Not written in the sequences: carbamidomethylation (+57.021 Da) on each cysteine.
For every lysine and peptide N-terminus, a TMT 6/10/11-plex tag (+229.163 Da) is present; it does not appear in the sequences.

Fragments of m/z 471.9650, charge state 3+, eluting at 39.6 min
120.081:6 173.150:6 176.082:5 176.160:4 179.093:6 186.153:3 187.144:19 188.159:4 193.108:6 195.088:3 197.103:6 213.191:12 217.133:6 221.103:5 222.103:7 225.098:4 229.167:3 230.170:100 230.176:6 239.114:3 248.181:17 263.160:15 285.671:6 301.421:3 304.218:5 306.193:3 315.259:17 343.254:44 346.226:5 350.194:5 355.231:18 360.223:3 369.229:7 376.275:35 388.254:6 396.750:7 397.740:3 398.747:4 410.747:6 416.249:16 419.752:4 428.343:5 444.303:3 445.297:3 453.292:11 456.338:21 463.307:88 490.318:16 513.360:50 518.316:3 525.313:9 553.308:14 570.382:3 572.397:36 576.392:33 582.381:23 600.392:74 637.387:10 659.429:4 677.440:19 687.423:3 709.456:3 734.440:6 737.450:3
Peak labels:
| m/z | ion |
|---|---|
| 230.17 | intact tag |
| 463.31 | y2 |
| 600.39 | b4 |
| 513.36 | b3 |
| 343.25 | b1 |
| 572.40 | a4 |
| 376.28 | y1 |
| 576.39 | y3 |
| 582.38 | b4-H2O |
| 456.34 | b2 |
| 677.44 | y4 |
| 315.26 | a1 |
| 369.23 | b5²⁺ |
| 197.10 | int(SH-CO) |
| 410.75 | b6-H2O²⁺ |
| 428.34 | a2 |
| 221.10 | int(HT-H2O) |
| 225.10 | int(SH) |
| 419.75 | b6²⁺ |
| 398.75 | y5-H2O²⁺ |
| 659.43 | y4-H2O |
| 360.22 | b5-H2O²⁺ |
| 239.11 | int(HT) |
| 709.46 | a5 |
| 737.45 | b5 |
| 445.30 | y2-H2O |
Call: LIGSHTISK
Confidence: 99%
Formula: C58[13C]8H114N14[15N]2O17 | Monoisotopic mass: 1412.8757 Da | Precursor mass error: -1.8 ppm | Matched intensity: 68% | Bonds covered: 8 of 8 | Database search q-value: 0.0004 | Organism: Mus musculus

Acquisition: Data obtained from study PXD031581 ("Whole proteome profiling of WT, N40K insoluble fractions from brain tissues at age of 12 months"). Derived from Mus musculus. Sample conditions: run type: fraction series; material: hippocampus; time: 12 months of age; extract: RIPA-insoluble fraction (8 M urea, 2% SDS); tmt mix: wild type and N40K transgenic; fraction: 30. The digest was prepared with trypsin. Spectra were recorded on Q Exactive HF using HCD fragmentation.